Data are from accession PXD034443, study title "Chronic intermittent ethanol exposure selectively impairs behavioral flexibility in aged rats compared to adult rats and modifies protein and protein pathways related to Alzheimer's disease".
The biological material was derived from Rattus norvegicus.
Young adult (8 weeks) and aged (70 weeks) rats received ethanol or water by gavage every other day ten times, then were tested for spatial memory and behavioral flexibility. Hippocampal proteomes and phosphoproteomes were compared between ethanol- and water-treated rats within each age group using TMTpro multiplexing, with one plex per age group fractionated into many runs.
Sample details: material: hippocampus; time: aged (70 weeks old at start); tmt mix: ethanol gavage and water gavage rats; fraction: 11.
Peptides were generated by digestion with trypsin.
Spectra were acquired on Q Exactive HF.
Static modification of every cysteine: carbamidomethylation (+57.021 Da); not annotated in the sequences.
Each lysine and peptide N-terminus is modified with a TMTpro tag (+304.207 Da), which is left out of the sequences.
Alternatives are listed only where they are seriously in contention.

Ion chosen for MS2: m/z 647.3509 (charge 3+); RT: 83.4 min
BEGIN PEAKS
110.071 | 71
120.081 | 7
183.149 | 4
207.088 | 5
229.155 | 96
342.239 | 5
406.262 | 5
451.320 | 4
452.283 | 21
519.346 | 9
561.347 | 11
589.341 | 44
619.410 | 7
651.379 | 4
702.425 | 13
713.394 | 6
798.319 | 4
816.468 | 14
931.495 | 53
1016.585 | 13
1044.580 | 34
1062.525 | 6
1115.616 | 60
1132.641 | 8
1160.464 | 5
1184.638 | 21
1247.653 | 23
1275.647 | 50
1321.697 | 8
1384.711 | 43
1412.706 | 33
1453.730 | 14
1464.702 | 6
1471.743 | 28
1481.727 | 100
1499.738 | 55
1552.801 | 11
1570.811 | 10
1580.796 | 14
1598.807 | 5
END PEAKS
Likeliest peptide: FHLNDLACHSVLPL (99%)
Modifications: only the fixed ones
Molecular formula: C82[13C]7H139N21[15N]2O23S
Theoretical neutral mass: 1939.0310 Da
Mass error: -0.1 ppm
Intensity explained: 86%
Observed mass: 1939.031 Da
Specificity: one end was not made by the enzyme
Order taken from the database: P13-L14
Peak labels:
BEGIN PEAKS
110.071 | 71 imm. H
120.081 | 7 imm. F
183.149 | 4 none
207.088 | 5 none
229.155 | 96 y2
342.239 | 5 y3
406.262 | 5 none
451.320 | 4 none
452.283 | 21 b1
519.346 | 9 none
561.347 | 11 a2
589.341 | 44 b2
619.410 | 7 none
651.379 | 4 none
702.425 | 13 b3
713.394 | 6 none
798.319 | 4 none
816.468 | 14 b4
931.495 | 53 b5
1016.585 | 13 a6
1044.580 | 34 b6
1062.525 | 6 none
1115.616 | 60 b7
1132.641 | 8 none
1160.464 | 5 none
1184.638 | 21 none
1247.653 | 23 a8
1275.647 | 50 b8
1321.697 | 8 none
1384.711 | 43 a9
1412.706 | 33 b9
1453.730 | 14 none
1464.702 | 6 none
1471.743 | 28 y13-NH3
1481.727 | 100 b10-H2O
1499.738 | 55 b10
1552.801 | 11 none
1570.811 | 10 a11
1580.796 | 14 b11-H2O
1598.807 | 5 b11
END PEAKS